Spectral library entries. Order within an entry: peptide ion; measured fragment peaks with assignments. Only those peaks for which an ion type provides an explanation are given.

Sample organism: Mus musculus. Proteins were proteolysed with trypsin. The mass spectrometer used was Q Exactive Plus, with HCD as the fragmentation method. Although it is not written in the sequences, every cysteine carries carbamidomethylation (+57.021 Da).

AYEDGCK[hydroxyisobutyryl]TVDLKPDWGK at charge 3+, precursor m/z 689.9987
102.06 [3] [imm E], 129.10 [21] [y1-H2O+], 130.09 [4] [y1-NH3+], 133.04 [7] [imm C(cam)]
136.08 [99] [imm Y], 147.11 [6] [y1+], 159.09 [4] [imm W], 173.13 [3] [internal TV-CO]
201.12 [3] [internal TV], 204.13 [12] [y2+], 207.11 [100] [a2+], 213.09 [6] [internal PD]
235.11 [20] [b2+], 242.19 [2] [internal LK], 265.12 [6] [internal YE-CO], 293.11 [4] [internal YE]
298.18 [3] [internal K[hydroxyisobutyryl]T-H2O], 316.15 [6] [internal TVD], 316.19 [3] [internal K[hydroxyisobutyryl]T], 333.09 [4] [internal DGC]
341.18 [3] [internal KPD], 375.17 [3] [internal CK[hydroxyisobutyryl]], 390.21 [25] [y3+], 399.17 [5] [internal PDW]
432.19 [3] [internal GCK[hydroxyisobutyryl]], 505.24 [4] [y4+], 530.28 [4] [internal K[hydroxyisobutyryl]TVD], 579.81 [2] [y10++]
584.29 [5] [y5-H2O+], 602.29 [58] [y5+], 686.88 [3] [y11++], 730.39 [12] [y6+]
786.40 [2] [y13-H2O++], 843.47 [12] [y7+], 852.92 [3] [y14++], 917.45 [3] [y15++]
958.50 [17] [y8+], 1057.57 [9] [y9+], 1158.62 [15] [y10+], 1372.75 [2] [y11+]
Confidence: 90%

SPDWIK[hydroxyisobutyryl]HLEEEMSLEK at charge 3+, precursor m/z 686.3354
102.05 [16] [imm E], 110.07 [44] [imm H], 129.10 [37] [y1-H2O+], 130.09 [30] [y1-NH3+]
147.11 [45] [y1+], 157.10 [100] [a2+], 159.09 [33] [imm W], 185.09 [51] [b2+]
213.09 [51] [internal PD], 223.16 [13] [internal HL-CO], 243.13 [17] [internal LE], 251.15 [19] [internal HL]
258.15 [37] [y2-H2O+], 274.12 [20] [internal DW-CO], 276.16 [36] [y2+], 282.11 [19] [b3-H2O+]
300.12 [39] [b3+], 302.11 [40] [internal DW], 352.20 [29] [internal K[hydroxyisobutyryl]H], 389.24 [14] [y3+]
399.17 [16] [internal PDW], 465.28 [16] [internal IK[hydroxyisobutyryl]H], 476.27 [33] [y4+], 607.31 [19] [y5+]
622.80 [32] [y10++], 729.87 [32] [y11++], 736.36 [15] [y6+], 786.40 [15] [y12++]
865.41 [19] [y7+], 928.44 [12] [y14-NH3++], 936.97 [20] [y14++], 994.44 [46] [y8+]
1107.52 [45] [y9+], 1244.59 [44] [y10+], 1458.73 [14] [y11+]
Confidence: 90%

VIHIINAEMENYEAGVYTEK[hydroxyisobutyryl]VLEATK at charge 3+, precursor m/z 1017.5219
102.05 [14] [imm E], 104.05 [16] [imm M], 110.07 [21] [imm H], 129.10 [18] [y1-H2O+]
130.09 [12] [y1-NH3+], 136.08 [100] [imm Y], 147.11 [25] [y1+], 185.17 [9] [a2+]
248.16 [19] [y2+], 251.15 [12] [internal IH], 261.09 [19] [internal EM], 293.11 [11] [internal YE]
319.20 [20] [y3+], 326.17 [10] [internal EK[hydroxyisobutyryl]-H2O], 344.18 [12] [internal EK[hydroxyisobutyryl]], 350.22 [69] [b3+]
375.14 [12] [internal MEN], 425.24 [9] [internal EK[hydroxyisobutyryl]V-H2O], 430.23 [10] [y4-H2O+], 443.25 [11] [internal EK[hydroxyisobutyryl]V]
445.23 [14] [internal TEK[hydroxyisobutyryl]], 448.24 [34] [y4+], 463.31 [45] [b4+], 561.33 [25] [y5+]
576.39 [13] [b5+], 660.39 [29] [y6+], 690.43 [19] [b6+], 761.47 [24] [b7+]
874.52 [21] [y7+], 890.51 [60] [b8+], 1003.56 [16] [y8+], 1004.57 [17] [y8+ iso1]
1021.55 [17] [b9+], 1150.60 [19] [b10+], 1247.61 [10] [b11-NH3+], 1264.63 [18] [b11+]
1265.63 [20] [b11+ iso1], 1267.69 [34] [y10+], 1423.76 [15] [y12+], 1494.82 [9] [y13+]
Confidence: 90%